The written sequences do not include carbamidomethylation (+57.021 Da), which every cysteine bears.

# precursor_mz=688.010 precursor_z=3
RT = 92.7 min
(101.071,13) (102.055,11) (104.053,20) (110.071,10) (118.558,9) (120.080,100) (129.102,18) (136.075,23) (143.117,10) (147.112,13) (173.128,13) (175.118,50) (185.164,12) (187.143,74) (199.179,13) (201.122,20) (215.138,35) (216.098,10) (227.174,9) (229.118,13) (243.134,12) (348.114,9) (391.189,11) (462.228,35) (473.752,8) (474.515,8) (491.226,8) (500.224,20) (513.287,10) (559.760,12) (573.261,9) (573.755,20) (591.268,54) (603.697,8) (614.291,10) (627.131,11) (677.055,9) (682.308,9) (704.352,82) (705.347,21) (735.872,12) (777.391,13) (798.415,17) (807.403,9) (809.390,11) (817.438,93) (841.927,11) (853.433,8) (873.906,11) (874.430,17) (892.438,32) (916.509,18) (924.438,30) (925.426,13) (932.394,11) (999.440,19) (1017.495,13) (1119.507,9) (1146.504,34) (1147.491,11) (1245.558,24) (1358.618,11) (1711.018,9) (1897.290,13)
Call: TLTEM(+15.99)GITNFVILEATDR + a sodium ion in place of a proton (+21.982 Da) (site open) [fairly high, 90%]
Labelled peaks: imm. E at 102.06; imm. M at 104.05; imm. F at 120.08; y1 at 175.12; a2 at 187.14; internal IL-CO at 199.18; b2 at 215.14; internal TN at 216.10; internal IL at 227.17; internal LE at 243.13; y3 at 391.19; y4 at 462.23; y5-H2O at 573.26; y5 at 591.27; y6 at 704.35; y14(2+) at 798.42; y7 at 817.44; y15(2+) at 873.91; y16-CH4SO(2+) at 892.44; y8 at 916.51; y16(2+) at 924.44; b9 at 999.44; b10 at 1146.50; b11 at 1245.56

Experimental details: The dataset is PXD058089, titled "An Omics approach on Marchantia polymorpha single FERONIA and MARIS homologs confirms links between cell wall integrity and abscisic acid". The analysed material came from Marchantia polymorpha. Recorded for this sample: run type: fraction series; material: thallus with rhizoids; pooled conditions: Tak-1, Tak-2, Mpfer-1, Mpmri-1; extract: strong cation exchange fractionation; fraction: SCX fraction 7. Cleavage enzyme: trypsin. The fragmentation method was HCD, and the measurements were made on Q Exactive Plus.